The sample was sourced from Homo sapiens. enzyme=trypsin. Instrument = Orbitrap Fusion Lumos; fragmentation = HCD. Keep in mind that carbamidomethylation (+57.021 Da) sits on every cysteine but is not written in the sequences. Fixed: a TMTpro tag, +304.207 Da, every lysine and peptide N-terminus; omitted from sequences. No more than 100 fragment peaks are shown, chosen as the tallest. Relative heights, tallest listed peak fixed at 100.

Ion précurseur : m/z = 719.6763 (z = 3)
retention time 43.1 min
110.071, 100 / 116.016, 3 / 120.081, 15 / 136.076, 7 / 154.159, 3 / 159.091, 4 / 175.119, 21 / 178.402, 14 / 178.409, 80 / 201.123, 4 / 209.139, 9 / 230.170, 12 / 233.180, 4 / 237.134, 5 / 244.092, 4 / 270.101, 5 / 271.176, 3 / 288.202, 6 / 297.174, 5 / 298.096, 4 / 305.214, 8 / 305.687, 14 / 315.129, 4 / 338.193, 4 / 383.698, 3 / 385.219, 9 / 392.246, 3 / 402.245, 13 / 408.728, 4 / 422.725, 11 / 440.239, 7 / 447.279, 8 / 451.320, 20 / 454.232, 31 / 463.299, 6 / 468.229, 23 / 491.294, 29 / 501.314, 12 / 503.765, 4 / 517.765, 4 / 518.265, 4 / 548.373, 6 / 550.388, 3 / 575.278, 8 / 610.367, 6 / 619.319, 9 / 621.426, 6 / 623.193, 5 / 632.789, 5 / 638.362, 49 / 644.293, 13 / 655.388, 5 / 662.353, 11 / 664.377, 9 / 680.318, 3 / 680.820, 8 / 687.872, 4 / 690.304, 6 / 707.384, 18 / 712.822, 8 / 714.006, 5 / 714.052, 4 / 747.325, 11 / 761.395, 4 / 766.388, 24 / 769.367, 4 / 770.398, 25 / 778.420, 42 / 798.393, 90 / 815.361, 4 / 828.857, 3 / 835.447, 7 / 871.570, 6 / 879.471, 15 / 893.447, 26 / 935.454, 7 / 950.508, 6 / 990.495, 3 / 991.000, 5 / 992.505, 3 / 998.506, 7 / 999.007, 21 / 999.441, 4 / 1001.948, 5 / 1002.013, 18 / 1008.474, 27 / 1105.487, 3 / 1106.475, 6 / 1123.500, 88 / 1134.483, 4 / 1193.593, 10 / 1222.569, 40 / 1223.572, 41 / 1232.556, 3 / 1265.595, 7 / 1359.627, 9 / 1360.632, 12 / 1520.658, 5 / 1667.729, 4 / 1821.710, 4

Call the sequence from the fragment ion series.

The neutral mass of the precursor (m/z 719.6763, 3+) is 2156.007 Da.

y series, reading in from the C-terminus, initial value water plus a proton (19.018):
y1 175.119: +156.101 = R
y2 288.202: +113.083 = L/I
y3 402.245: +114.043 = N
y4 501.314: +99.069 = V
y5 664.377: +163.063 = Y
y6 778.420: +114.043 = N
y7 893.447: +115.027 = D
y8 1008.474: +115.027 = D
y9 1123.500: +115.026 = D
y10 1222.569: +99.069 = V
y11 1359.627: +137.058 = H
What remains between the final y ion and the whole peptide (MH+)? 797.39 = an unresolved gap

b ions read from the N-terminal end; the starting point is a proton (1.007):
b1 491.294: +490.287 = W with the terminal +304.21
b2 638.362: +147.068 = F
b3 798.393: +160.031 = C(+57.02)
b4 935.454: +137.061 = H

Match: WFCHVDDDNYVNLR, calculated mass 2156.007 Da. Note that the steps do not separate L from I.

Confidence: 0.99
Fragment ions: 110.071 = immonium H, 120.081 = immonium F, 136.076 = immonium Y, 159.091 = immonium W, 175.119 = y1, 209.139 = internal-HV-CO, 237.134 = internal-HV, 270.101 = internal-CH-CO, 271.176 = y2-NH3, 288.202 = y2, 298.096 = internal-CH, 305.214 = tag ion, 385.219 = y3-NH3, 402.245 = y3, 463.299 = a1, 468.229 = b4(2+), 491.294 = b1, 501.314 = y4, 517.765 = b5(2+), 518.265 = b5(2+) 13C, 575.278 = b6(2+), 610.367 = a2, 632.789 = b7(2+), 638.362 = b2, 664.377 = y5, 680.318 = y11(2+), 690.304 = b8(2+), 714.006 = precursor-NH3(3+), 747.325 = b9(2+), 761.395 = y6-NH3, 770.398 = a3, 778.420 = y6, 798.393 = b3, 828.857 = b10(2+), 893.447 = y7, 935.454 = b4, 1008.474 = y8, 1105.487 = y9-H2O, 1106.475 = y9-NH3, 1123.500 = y9, 1222.569 = y10, 1223.572 = y10 13C, 1359.627 = y11, 1360.632 = y11 13C